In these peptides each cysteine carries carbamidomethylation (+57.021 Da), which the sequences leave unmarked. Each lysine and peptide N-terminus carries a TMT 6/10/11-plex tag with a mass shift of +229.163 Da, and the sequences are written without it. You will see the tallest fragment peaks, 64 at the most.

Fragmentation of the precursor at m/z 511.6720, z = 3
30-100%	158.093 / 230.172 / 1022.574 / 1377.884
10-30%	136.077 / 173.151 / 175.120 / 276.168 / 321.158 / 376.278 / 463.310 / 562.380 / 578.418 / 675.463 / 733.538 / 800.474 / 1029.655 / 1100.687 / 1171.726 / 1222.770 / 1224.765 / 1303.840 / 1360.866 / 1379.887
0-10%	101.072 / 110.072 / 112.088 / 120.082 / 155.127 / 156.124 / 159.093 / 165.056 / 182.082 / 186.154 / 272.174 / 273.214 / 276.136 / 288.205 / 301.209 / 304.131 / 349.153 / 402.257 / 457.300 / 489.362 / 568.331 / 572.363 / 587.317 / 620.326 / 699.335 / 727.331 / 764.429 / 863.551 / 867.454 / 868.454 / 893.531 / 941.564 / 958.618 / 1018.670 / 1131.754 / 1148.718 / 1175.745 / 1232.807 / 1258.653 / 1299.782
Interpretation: ATLGLDKK
Reliability: 0.85
Mods: only the fixed ones
Monoisotopic mass: 1531.9906 Da
Precursor neutral mass: 1531.994 Da
Cleavage: one end was not made by the enzyme
Ions assigned:
y1 376.278
y2 733.538
y5 1018.670
y6 1131.754
y7 1232.807
b1 301.209
b2 402.257
b4 572.363
b6 800.474
a1 273.214
cleaved tag 230.172

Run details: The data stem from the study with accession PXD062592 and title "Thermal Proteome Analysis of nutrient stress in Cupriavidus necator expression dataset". The sample under study is from Cupriavidus necator H16. Protease for the digest: trypsin. The peptides were measured on Q Exactive. Charge deconvolution was applied to those fragments whose charge was readable.